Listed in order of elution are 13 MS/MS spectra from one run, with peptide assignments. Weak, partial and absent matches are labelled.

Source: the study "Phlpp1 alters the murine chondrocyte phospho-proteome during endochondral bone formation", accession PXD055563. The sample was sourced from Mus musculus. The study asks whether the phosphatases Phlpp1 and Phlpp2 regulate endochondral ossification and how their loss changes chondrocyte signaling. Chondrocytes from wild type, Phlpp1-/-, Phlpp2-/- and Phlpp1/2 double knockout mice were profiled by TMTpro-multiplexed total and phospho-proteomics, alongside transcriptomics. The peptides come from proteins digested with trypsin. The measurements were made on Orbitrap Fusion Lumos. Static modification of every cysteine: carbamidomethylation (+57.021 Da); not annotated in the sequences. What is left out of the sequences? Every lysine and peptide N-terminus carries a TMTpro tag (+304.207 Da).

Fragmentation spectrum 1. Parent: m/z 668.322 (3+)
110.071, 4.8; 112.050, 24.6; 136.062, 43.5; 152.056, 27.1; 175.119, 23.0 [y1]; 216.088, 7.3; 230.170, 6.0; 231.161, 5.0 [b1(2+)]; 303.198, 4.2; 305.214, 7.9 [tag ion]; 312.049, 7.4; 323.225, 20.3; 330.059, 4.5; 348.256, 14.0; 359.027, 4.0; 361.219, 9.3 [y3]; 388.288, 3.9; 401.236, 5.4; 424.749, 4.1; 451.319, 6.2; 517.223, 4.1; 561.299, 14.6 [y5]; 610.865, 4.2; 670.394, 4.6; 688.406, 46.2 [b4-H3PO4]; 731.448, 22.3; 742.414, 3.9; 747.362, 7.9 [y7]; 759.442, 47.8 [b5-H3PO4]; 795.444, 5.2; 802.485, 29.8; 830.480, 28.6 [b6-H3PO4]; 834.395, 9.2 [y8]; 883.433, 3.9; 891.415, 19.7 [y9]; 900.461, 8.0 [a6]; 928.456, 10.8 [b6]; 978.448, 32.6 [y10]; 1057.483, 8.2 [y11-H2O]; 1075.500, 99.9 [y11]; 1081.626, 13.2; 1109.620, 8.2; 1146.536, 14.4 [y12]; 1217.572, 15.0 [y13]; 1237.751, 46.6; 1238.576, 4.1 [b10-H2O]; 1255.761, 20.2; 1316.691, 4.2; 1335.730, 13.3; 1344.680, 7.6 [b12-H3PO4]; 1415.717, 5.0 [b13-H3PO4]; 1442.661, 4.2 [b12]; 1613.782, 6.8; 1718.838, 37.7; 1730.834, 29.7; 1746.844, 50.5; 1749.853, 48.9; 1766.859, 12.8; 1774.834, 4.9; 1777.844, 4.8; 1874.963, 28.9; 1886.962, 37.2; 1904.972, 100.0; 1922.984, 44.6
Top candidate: RASS[Phospho]AAPSGSGEAESVR
Confidence in the match: leaning
Not ruled out: RAS[Phospho]SAAPSGSGEAESVR - doubtful
The doubt is over which residue is modified.
Observed mass: 2001.944 Da

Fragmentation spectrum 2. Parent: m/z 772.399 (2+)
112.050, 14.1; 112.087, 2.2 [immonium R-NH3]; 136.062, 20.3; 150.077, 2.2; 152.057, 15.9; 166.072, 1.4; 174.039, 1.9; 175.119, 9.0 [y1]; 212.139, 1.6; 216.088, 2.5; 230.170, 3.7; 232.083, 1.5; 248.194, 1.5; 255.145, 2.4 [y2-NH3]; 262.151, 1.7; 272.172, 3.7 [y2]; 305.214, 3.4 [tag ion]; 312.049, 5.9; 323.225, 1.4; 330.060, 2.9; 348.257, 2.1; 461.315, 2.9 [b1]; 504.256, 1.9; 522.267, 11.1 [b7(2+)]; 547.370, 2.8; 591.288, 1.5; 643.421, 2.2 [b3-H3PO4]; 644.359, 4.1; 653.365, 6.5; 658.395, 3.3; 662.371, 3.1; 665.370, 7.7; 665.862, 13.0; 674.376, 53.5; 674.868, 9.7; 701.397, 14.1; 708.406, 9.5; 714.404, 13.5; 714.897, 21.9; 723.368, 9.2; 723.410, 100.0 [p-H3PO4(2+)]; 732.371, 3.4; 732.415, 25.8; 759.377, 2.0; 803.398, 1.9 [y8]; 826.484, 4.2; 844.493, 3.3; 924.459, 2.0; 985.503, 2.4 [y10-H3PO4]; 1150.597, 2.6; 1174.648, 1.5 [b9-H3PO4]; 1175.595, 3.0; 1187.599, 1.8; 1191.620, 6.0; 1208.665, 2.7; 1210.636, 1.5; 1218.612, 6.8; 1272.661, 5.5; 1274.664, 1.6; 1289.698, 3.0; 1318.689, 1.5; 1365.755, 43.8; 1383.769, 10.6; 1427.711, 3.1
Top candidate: RLS[Phospho]STGGQTPR
Confidence in the match: fairly confident
Modified residues: phosphorylation on S3
Calculated monoisotopic mass: 1542.7840 Da
Explained intensity: 27%
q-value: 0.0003
Observed mass: 1542.783 Da
Order not fixed by the main ion series: L2-S3, S4-G7, Q8-T9

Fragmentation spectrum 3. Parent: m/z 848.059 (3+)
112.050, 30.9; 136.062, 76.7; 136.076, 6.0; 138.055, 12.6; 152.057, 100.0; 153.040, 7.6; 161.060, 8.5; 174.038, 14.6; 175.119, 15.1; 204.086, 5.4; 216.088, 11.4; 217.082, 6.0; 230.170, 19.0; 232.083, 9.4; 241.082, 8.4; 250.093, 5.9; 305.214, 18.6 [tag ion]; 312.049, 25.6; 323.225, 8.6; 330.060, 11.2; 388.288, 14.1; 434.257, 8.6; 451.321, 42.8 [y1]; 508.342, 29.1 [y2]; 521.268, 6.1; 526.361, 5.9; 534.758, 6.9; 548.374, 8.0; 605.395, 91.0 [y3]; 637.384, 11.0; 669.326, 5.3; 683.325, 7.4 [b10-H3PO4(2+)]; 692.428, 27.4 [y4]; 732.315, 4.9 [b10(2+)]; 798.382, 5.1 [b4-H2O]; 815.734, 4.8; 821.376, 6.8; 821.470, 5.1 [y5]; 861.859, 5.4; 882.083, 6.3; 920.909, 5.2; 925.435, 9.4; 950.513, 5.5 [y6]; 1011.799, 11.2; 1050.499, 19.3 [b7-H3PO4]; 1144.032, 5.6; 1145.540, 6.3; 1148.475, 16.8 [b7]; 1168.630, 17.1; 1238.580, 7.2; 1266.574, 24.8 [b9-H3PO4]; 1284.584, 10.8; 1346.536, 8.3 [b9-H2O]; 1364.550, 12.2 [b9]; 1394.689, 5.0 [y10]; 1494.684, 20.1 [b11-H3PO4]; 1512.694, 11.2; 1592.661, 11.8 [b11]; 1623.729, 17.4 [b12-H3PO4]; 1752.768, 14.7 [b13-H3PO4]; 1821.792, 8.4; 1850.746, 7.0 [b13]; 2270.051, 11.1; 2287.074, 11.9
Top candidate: SRS[Phospho]TCGDSEVEEESPGK
Confidence in the match: tentative
Not ruled out: SRST[Phospho]CGDSEVEEESPGK - doubtful; S[Phospho]RSTCGDSEVEEESPGK - doubtful
The doubt is over which residue is modified.
Observed mass: 2541.155 Da

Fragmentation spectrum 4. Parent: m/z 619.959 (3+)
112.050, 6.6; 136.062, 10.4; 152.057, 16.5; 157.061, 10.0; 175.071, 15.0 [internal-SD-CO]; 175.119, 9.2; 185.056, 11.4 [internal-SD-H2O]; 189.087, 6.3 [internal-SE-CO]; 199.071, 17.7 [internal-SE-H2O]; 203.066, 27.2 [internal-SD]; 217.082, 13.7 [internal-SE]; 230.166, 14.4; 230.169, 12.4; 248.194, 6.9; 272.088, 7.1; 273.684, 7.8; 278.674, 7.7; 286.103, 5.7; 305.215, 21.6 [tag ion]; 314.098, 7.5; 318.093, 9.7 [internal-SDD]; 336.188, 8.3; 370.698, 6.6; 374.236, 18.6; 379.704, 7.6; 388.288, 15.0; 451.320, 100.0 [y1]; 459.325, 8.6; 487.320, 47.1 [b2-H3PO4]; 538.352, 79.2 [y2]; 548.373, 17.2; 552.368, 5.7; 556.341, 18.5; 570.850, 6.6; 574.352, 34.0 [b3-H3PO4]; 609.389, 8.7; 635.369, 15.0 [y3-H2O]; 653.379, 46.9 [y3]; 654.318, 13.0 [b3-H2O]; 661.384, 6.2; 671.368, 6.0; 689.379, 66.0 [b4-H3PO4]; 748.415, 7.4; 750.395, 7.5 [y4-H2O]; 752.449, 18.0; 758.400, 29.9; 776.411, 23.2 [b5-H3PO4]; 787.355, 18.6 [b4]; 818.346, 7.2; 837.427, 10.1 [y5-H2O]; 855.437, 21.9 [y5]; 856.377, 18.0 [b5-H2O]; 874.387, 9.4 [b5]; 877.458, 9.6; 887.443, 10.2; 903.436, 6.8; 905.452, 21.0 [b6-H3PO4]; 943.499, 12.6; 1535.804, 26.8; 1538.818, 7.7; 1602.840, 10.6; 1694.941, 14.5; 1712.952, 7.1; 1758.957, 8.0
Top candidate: S[Phospho]LSDSESDDSK
Confidence in the match: confident
Modified residues: phosphorylation on S1
Calculated monoisotopic mass: 1856.8538 Da
Explained intensity: 60%
Observed mass: 1856.855 Da
Order not fixed by the main ion series: S1-D4, S7-D8

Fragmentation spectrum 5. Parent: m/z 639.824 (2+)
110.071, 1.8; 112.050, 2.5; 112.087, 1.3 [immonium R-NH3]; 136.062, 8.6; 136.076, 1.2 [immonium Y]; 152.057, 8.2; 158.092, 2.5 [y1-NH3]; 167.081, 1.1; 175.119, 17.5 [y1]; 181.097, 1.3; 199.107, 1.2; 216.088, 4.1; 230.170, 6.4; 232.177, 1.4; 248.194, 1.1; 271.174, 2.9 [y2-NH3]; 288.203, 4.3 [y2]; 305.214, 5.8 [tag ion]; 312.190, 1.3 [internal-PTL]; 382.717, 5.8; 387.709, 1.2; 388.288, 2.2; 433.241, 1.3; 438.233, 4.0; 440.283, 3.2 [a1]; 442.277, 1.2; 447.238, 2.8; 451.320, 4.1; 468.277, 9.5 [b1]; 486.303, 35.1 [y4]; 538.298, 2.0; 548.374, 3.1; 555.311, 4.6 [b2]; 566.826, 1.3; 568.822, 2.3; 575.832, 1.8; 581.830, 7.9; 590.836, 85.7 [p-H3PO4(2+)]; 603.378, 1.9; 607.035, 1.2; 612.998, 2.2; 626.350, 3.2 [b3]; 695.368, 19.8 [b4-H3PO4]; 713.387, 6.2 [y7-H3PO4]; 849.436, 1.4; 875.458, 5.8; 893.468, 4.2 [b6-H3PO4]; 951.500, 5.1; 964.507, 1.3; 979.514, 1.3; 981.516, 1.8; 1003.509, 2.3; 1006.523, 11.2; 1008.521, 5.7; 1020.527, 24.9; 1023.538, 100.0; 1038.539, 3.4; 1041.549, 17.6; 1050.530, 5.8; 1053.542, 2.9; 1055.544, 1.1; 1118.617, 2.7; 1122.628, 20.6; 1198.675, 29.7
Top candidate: YSAS[Phospho]PTLR
Confidence in the match: confident
Modified residues: phosphorylation on S4
Calculated monoisotopic mass: 1277.6342 Da
Explained intensity: 39%
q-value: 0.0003
Observed mass: 1277.633 Da
Order not fixed by the main ion series: P5-T6

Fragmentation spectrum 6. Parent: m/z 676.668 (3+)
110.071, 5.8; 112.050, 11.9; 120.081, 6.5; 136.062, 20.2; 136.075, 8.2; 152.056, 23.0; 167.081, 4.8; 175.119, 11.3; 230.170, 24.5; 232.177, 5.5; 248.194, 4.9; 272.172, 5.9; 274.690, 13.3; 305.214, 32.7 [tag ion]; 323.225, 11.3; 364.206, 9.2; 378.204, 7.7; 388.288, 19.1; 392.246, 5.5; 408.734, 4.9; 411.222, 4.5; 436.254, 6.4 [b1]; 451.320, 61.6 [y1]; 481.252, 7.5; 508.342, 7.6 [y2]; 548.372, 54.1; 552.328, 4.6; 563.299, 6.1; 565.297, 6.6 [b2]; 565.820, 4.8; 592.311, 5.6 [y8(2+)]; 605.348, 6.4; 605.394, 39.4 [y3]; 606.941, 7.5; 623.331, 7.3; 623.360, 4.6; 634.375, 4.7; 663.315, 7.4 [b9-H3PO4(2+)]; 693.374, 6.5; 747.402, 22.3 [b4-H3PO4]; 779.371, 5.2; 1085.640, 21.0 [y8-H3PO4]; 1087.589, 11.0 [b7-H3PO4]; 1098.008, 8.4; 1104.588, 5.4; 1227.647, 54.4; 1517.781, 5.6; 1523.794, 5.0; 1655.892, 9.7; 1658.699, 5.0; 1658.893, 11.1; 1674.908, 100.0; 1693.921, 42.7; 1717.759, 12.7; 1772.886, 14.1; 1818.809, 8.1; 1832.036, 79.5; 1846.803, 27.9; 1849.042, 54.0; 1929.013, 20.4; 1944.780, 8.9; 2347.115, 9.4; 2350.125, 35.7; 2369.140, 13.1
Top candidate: MELS[Phospho]PSRAS[Phospho]PGK
Confidence in the match: fairly confident
Modified residues: phosphorylation on S4 and phosphorylation on S9
Calculated monoisotopic mass: 2026.9809 Da
Explained intensity: 21%
Observed mass: 2026.982 Da
Order not fixed by the main ion series: L3-S4, P5-S9

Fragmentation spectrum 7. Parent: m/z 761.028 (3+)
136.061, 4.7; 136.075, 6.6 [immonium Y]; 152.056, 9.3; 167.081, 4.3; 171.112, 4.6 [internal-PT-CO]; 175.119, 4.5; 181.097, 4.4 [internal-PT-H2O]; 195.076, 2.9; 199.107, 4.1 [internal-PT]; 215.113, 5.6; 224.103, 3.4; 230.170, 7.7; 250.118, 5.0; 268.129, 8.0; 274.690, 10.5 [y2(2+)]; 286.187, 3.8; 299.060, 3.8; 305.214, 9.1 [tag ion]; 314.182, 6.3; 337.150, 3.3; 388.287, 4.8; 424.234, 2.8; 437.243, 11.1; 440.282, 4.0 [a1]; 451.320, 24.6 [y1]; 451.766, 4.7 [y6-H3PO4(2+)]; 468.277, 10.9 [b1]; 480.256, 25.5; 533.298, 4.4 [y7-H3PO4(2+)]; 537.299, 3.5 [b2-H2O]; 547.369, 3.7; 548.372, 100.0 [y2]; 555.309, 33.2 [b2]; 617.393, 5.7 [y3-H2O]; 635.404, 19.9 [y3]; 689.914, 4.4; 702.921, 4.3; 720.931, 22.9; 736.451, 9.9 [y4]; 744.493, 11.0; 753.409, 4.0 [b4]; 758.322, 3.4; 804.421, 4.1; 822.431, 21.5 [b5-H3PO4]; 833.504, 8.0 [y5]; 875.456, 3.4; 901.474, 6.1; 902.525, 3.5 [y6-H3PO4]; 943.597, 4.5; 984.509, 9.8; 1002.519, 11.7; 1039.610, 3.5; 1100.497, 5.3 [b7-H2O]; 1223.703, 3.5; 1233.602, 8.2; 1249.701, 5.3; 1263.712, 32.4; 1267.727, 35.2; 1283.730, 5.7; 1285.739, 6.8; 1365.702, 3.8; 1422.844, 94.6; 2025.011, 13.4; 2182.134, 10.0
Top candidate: YSPTS[Phospho]PTYS[Phospho]PTSPK
Confidence in the match: confident
Modified residues: phosphorylation on S5 and phosphorylation on S9
Calculated monoisotopic mass: 2280.0613 Da
Explained intensity: 41%
Observed mass: 2280.062 Da
Order not fixed by the main ion series: P3-T4, S5-S9

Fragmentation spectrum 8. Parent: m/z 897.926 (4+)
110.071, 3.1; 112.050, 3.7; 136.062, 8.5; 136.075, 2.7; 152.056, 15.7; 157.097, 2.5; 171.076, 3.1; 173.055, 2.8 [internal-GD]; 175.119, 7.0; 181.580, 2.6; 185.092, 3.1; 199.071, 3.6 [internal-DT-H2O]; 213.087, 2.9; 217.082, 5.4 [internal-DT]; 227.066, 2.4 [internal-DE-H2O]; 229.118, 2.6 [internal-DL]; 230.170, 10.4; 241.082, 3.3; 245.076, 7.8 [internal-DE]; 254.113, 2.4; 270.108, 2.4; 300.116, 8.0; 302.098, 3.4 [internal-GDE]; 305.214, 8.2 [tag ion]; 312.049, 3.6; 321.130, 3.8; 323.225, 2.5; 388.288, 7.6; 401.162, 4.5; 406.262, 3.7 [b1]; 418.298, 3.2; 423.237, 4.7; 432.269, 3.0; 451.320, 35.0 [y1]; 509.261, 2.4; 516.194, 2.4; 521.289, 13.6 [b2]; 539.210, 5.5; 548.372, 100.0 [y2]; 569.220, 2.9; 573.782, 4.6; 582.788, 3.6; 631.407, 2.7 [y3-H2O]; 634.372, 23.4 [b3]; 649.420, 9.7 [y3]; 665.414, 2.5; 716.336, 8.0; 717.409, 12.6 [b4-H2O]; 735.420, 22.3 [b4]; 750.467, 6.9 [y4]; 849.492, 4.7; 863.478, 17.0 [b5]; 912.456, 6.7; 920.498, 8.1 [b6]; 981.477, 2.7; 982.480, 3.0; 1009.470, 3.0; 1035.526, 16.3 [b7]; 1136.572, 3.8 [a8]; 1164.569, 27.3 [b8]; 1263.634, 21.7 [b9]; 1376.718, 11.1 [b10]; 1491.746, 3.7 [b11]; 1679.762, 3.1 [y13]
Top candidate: TDLTQGDEVIDTTSEAGETSS[Phospho]TSETTPK
Confidence in the match: doubtful
Not ruled out: TDLTQGDEVIDTTSEAGETSSTS[Phospho]ETTPK - doubtful; TDLTQGDEVIDTTSEAGETS[Phospho]STSETTPK - doubtful; TDLTQGDEVIDTTSEAGETSST[Phospho]SETTPK - doubtful
The doubt is over which residue is modified.
Observed mass: 3587.675 Da

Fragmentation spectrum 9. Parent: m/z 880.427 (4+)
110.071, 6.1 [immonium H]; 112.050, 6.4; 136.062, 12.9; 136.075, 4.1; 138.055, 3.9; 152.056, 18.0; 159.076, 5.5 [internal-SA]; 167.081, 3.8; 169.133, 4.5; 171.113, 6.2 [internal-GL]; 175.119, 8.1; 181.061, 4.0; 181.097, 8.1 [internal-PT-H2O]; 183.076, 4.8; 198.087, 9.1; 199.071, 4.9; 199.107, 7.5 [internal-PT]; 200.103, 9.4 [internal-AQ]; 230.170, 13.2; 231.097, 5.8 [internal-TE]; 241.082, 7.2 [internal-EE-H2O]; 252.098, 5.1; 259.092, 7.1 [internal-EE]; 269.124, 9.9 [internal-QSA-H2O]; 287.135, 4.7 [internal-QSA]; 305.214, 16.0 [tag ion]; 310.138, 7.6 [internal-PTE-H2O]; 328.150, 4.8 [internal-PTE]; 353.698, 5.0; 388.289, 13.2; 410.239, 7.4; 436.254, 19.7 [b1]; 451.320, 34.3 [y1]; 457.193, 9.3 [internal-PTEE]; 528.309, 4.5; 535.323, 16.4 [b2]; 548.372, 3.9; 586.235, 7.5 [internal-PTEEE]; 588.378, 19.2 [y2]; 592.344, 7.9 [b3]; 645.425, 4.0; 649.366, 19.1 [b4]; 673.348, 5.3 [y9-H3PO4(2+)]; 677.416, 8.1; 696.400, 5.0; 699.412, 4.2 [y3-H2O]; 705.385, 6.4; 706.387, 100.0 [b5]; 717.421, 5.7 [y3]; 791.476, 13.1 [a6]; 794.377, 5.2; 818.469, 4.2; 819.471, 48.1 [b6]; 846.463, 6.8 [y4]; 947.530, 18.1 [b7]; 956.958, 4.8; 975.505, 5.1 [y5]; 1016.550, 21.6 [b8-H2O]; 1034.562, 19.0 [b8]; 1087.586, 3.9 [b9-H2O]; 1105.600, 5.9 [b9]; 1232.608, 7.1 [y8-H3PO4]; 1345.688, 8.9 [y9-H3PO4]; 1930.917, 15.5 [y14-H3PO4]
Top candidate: MVGGGLQSAQASVPTEEELS[Phospho]STEEEHK
Confidence in the match: tentative
Not ruled out: MVGGGLQSAQASVPTEEELSS[Phospho]TEEEHK - doubtful; MVGGGLQSAQASVPTEEELSST[Phospho]EEEHK - doubtful
The doubt is over which residue is modified.
Observed mass: 3517.679 Da

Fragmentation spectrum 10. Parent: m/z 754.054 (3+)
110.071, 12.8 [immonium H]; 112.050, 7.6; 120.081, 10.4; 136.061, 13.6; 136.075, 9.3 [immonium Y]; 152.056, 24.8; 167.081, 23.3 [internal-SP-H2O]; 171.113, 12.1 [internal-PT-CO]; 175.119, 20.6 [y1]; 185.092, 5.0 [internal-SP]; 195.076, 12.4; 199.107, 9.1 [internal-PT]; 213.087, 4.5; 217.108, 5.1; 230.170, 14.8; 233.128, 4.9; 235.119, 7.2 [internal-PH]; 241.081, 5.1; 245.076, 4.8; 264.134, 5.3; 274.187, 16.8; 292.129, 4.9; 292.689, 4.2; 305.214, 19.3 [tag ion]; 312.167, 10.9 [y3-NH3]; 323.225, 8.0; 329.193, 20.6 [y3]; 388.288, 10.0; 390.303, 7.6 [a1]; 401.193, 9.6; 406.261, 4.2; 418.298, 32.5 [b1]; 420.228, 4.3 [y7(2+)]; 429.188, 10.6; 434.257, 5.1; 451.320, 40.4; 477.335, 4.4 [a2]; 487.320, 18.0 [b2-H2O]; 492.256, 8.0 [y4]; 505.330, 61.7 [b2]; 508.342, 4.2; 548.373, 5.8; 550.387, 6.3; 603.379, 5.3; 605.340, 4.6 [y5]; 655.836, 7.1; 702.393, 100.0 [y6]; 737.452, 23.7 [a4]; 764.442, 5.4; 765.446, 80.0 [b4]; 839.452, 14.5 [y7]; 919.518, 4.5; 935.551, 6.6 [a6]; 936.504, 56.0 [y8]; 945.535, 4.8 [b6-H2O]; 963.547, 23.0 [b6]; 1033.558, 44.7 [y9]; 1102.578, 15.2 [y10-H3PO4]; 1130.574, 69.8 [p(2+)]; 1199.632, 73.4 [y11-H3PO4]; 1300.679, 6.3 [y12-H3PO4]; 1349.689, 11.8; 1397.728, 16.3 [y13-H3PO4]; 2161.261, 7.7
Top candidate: LSPYPTPS[Phospho]PPHPLYPGR
Confidence in the match: confident
Modified residues: phosphorylation on S8
Calculated monoisotopic mass: 2259.1414 Da
Explained intensity: 74%
Observed mass: 2259.140 Da
Order not fixed by the main ion series: P3-Y4, P5-T6, P7-S8, P15-G16

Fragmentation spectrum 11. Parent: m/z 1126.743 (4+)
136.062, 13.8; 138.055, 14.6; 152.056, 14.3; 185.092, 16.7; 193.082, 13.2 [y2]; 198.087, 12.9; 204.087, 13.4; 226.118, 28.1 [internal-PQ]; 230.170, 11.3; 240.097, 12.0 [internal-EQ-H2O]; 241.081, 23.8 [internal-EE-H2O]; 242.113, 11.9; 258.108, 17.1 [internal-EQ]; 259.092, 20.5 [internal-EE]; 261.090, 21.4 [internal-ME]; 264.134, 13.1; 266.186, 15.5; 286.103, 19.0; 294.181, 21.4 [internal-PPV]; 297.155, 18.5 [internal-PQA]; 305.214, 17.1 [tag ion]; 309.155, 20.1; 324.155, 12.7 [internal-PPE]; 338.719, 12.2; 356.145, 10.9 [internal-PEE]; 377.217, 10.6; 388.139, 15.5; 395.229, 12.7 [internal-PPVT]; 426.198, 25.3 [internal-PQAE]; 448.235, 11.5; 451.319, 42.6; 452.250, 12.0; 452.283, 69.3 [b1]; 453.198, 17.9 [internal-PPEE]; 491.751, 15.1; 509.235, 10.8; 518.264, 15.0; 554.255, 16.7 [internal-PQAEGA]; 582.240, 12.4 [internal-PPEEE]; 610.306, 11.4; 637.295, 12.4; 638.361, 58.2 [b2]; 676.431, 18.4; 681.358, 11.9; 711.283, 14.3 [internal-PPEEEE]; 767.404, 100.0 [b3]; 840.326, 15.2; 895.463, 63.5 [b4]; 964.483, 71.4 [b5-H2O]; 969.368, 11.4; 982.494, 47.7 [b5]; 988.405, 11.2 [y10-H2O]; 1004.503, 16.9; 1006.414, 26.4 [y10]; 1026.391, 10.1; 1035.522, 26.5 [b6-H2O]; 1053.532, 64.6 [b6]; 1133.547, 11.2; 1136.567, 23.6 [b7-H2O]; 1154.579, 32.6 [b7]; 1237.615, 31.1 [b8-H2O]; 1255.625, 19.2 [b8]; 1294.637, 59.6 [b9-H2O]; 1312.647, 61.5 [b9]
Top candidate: FWEQSATTGPPVTTQGPPEEEEEEGTPTT[Phospho]PQAEGAMESS
Confidence in the match: tentative
Not ruled out: FWEQSATTGPPVTTQGPPEEEEEEGT[Phospho]PTTPQAEGAMESS - doubtful; FWEQSATTGPPVTTQGPPEEEEEEGTPT[Phospho]TPQAEGAMESS - doubtful
The doubt is over which residue is modified.
Observed mass: 4502.943 Da

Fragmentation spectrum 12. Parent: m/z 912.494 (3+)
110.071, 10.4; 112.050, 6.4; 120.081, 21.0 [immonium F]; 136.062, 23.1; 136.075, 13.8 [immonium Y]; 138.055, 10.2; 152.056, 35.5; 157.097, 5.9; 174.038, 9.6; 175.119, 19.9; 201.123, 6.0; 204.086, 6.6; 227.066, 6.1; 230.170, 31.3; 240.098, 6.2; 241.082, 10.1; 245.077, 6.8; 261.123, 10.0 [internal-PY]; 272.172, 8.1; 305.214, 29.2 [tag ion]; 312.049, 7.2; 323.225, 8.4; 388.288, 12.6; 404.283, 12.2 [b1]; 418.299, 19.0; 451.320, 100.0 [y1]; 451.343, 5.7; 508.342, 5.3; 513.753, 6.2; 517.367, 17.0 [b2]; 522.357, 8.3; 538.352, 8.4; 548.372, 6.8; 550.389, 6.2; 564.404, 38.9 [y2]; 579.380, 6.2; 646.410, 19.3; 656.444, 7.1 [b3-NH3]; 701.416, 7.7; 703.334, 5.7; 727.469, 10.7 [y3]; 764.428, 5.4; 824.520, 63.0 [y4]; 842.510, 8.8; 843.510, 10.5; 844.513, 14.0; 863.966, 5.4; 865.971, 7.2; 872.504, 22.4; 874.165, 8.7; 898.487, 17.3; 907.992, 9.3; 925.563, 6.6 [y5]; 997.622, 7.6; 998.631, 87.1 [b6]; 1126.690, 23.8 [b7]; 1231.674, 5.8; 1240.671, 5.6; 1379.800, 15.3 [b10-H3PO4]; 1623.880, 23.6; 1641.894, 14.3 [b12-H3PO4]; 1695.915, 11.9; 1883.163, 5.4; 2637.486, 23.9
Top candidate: VIRPLDQPSS[Phospho]FDATPYIK
Confidence in the match: tentative
Not ruled out: VIRPLDQPS[Phospho]SFDATPYIK - doubtful; VIRPLDQPSSFDAT[Phospho]PYIK - doubtful
The doubt is over which residue is modified.
Observed mass: 2734.460 Da

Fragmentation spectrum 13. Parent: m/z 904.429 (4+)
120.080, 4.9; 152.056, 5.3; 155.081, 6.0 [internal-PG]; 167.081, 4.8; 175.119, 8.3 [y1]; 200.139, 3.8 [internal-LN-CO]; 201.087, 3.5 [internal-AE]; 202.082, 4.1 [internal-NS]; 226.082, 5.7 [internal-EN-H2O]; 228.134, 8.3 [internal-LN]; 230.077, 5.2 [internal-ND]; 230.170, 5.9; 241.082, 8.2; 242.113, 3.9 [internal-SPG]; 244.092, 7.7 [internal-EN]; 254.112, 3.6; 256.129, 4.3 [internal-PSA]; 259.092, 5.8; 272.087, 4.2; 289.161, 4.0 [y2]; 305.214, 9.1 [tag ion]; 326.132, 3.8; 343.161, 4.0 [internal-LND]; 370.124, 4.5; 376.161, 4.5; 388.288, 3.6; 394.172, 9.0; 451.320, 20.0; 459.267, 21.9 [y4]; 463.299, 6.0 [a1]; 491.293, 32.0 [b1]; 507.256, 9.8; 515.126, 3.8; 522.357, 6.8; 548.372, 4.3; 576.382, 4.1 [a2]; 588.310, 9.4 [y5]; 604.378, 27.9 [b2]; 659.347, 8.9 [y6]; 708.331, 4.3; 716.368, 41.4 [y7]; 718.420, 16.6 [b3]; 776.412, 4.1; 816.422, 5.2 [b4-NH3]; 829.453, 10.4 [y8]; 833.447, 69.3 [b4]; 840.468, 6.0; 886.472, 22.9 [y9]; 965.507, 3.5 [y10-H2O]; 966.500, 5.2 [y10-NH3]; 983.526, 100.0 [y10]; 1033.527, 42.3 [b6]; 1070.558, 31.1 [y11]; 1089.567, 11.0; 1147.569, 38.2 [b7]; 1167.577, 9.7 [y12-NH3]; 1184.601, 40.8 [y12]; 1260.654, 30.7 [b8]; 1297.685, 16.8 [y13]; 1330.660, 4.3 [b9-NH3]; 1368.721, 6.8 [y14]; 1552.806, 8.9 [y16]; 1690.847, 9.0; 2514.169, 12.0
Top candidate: WLNDAENLSSDSTASS[Phospho]PSALNSPGLGAEGLNR
Confidence in the match: tentative
Not ruled out: WLNDAENLSSDS[Phospho]TASSPSALNSPGLGAEGLNR - doubtful; WLNDAENLSSDSTAS[Phospho]SPSALNSPGLGAEGLNR - doubtful; WLNDAENLSS[Phospho]DSTASSPSALNSPGLGAEGLNR - doubtful
The doubt is over which residue is modified.
Observed mass: 3613.687 Da